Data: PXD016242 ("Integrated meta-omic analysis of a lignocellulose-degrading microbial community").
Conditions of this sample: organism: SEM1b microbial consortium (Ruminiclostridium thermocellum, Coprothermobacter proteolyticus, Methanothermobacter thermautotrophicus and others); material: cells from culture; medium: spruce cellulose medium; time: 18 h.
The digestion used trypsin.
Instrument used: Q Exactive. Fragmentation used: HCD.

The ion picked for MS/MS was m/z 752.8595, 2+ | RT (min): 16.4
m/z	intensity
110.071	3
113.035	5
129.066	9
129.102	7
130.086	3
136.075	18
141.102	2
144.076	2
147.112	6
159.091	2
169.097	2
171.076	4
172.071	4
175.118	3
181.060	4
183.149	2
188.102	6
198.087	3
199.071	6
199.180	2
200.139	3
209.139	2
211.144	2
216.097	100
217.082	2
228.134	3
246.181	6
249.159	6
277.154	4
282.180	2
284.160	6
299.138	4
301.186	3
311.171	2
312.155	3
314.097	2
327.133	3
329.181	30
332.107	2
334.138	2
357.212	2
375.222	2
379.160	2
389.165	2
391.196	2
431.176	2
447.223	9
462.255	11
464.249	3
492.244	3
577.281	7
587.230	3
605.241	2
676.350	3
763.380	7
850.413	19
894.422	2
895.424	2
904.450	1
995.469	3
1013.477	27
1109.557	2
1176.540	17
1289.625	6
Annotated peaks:
  147.11 y1 +K
  246.18 y2 +V
  375.22 y3 +E
  462.26 y4 +S
  577.28 y5 +D
  676.35 y6 +V
  763.38 y7 +S
  850.41 y8 +S
  1013.48 y9 +Y
  1176.54 y10 +Y
  1289.63 y11 +L
  216.10 b2 +TN
  329.18 b3 +L
  492.24 b4 +Y
  129.10 y1-H2O
  130.09 y1-NH3
  357.21 y3-H2O
  995.47 y9-H2O
  198.09 b2-H2O
  199.07 b2-NH3
  311.17 b3-H2O
  312.16 b3-NH3
  188.10 a2
  301.19 a3
  464.25 a4
  200.14 internal NL-CO
  217.08 internal SE
  228.13 internal NL
  249.16 internal LY-CO
  277.15 internal LY
  299.14 internal YY-CO
  314.10 internal DSE-H2O
  327.13 internal YY
  332.11 internal DSE
  389.17 internal SSVD
  391.20 internal NLY
  431.18 internal VDSE
  136.08 imm. Y
Assignment: TNLYYSSVDSEVK, 99%
Modified residues: none
Formula: C66H101N15O25
Calculated monoisotopic mass: 1503.7093 Da
Precursor error: -3.2 ppm
Matched intensity: 81%
Backbone bonds with an ion: 11 of 12
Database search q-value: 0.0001
Protein: non-specific protein-tyrosine kinase (Cthe_1363, A3DF66)
Position in protein: 265-277
Protein's organism: Acetivibrio thermocellus
Observed mass: 1503.704 Da
Residues whose order the peaks leave open: T1-N2